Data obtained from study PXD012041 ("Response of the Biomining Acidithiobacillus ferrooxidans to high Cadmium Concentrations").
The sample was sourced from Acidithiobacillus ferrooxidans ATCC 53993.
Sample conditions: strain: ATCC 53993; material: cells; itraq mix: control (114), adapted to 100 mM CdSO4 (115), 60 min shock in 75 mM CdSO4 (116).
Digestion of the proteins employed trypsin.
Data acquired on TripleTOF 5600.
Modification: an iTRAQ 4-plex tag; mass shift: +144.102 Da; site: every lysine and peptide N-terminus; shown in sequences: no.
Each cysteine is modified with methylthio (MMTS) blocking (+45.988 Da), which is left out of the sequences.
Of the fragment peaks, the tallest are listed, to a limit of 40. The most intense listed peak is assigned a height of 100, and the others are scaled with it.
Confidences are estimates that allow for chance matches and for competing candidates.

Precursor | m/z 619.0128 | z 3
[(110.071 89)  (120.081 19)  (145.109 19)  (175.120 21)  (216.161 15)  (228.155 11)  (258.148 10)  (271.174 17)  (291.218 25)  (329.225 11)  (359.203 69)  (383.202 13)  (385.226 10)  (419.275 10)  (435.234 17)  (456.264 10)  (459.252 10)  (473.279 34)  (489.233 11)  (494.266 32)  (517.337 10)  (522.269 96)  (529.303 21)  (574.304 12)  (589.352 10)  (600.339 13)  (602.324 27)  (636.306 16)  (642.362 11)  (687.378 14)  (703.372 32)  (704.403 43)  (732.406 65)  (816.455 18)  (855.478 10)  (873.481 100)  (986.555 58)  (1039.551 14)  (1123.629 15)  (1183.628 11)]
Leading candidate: VDYPLHLGITEAGGLR
Estimated probability: 99%
Modified residues: only the fixed ones
Formula: C81[13C]3H135N22[15N]O24
Bond coverage: 10 of 15
Protein's organism: Acidithiobacillus ferrooxidans
Neutral mass: 1854.017 Da
Stretches of unproven order: V1-D2, P4-L5, A12-L15
Peak labels:
873.481 y9+
522.269 b3+
110.071 immonium H
359.203 b2+
732.406 b5+
986.555 y10+
704.403 a5+
473.279 y5+
703.372 y7+
494.266 a3+
602.324 y6+
175.120 y1+
145.109 intact tag
816.455 y8+
435.234 b6++
271.174 y2-NH3+
1123.629 y11+
1039.551 b8+
489.233 int DYPL
456.264 y5-NH3+
385.226 y4-NH3+
855.478 y9-H2O+